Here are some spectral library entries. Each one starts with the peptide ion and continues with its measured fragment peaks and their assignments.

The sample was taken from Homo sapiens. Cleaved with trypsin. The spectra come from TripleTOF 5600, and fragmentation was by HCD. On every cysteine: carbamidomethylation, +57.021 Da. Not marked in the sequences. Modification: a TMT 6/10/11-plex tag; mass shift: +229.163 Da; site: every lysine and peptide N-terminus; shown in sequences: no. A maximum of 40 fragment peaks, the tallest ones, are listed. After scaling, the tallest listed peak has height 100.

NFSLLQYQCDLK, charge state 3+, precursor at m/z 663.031
(110.071,32)
(120.080,27) = imm. F
(136.075,40) = imm. Y
(145.060,8)
(155.081,9)
(158.092,9)
(175.118,47)
(178.341,17)
(185.092,8)
(230.170,100) = whole tag
(248.180,51)
(268.165,9)
(306.159,21)
(343.255,11)
(344.212,8) = b1
(376.276,55) = y1
(489.360,22) = y2
(491.281,10) = b2
(515.338,14)
(531.288,8)
(560.307,9) = b3-H2O
(578.314,33) = b3
(604.385,12) = y3
(611.317,9)
(628.341,52)
(643.397,15)
(673.386,9) = b4-H2O
(691.398,44) = b4
(726.435,8)
(756.483,8)
(764.418,19) = y4
(777.471,20)
(791.406,27)
(804.482,19) = b5
(875.448,8) = y5-NH3
(922.448,17)
(932.538,11) = b6
(982.505,12)
(1023.493,14)
(1169.632,24)
Confidence in the match: 99%

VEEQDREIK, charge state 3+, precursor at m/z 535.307
(110.071,13)
(175.119,18)
(175.156,7)
(178.341,16)
(188.160,12)
(230.170,100) = whole tag
(248.181,13)
(301.244,16) = a1
(329.239,17) = b1
(376.276,65) = y1
(387.755,28) = y4++
(425.689,8)
(430.286,8) = a2
(458.282,32) = b2
(489.360,30) = y2
(493.759,8) = b6++
(509.300,8) = y6++
(544.283,8)
(559.328,10) = a3
(587.324,27) = b3
(600.380,9)
(604.353,9)
(617.376,11)
(618.394,26)
(623.827,11)
(638.338,7) = y8++
(687.386,7) = a4
(687.877,10)
(714.880,10)
(715.382,28) = b4
(723.393,18)
(723.893,54)
(830.404,22) = b5
(847.433,7)
(1270.618,7)
(1271.621,7)
(1272.627,11)
(1273.624,11)
(1287.643,15)
(1289.645,32)
Confidence in the match: 99%

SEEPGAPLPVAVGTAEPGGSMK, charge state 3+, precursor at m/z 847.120
(110.071,19)
(116.071,5)
(120.081,9)
(136.076,10)
(150.620,15)
(155.081,7) = int(PG)
(169.133,23) = int(PV-CO)
(175.119,11)
(176.159,6)
(178.333,31)
(183.149,10) = int(PL-CO)
(188.160,13)
(197.128,19) = int(PV)
(211.145,6) = int(PL)
(212.103,8) = int(PGG)
(230.170,100) = whole tag
(230.196,7)
(248.181,34)
(268.166,21) = int(PVA)
(376.277,36) = y1
(446.248,12) = b2
(449.233,7)
(473.330,7)
(507.318,9) = y2
(547.292,6) = a3
(575.293,31) = b3
(594.351,6) = y3
(643.401,29)
(651.374,5) = y4
(708.395,17) = y5
(729.370,19) = b5
(754.393,5)
(772.409,27) = a6
(782.398,10) = b6-H2O
(800.405,75) = b6
(805.450,47) = y6
(897.458,7) = b7
(916.482,7) = y7-H2O
(982.548,10) = a8
(1010.545,38) = b8
Confidence in the match: 99%

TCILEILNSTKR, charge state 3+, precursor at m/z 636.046
(110.071,9)
(120.081,10)
(133.043,8) = imm. C(cam)
(136.076,12)
(173.150,14)
(175.119,35) = y1
(178.326,8)
(186.153,10)
(230.171,100) = whole tag
(246.127,16) = int(CI-CO)
(248.181,16)
(274.123,8) = int(CI)
(303.224,9) = a1
(318.123,7)
(331.219,12) = b1
(376.277,57)
(489.361,8)
(491.251,30) = b2
(530.839,12) = y7++
(576.341,16) = a3
(586.834,8)
(604.335,40) = b3
(621.371,7)
(703.428,8) = y4-NH3
(717.419,32) = b4
(774.465,8)
(788.459,11) = y11++
(817.473,16) = y5-NH3
(834.502,13) = y5
(846.462,63) = b5
(867.494,15)
(875.505,12)
(876.005,55)
(930.560,10) = y6-NH3
(947.585,19) = y6
(959.548,18) = b6
(1060.668,11) = y7
(1189.710,15) = y8
(1302.792,16) = y9
(1595.880,20)
Confidence in the match: 99%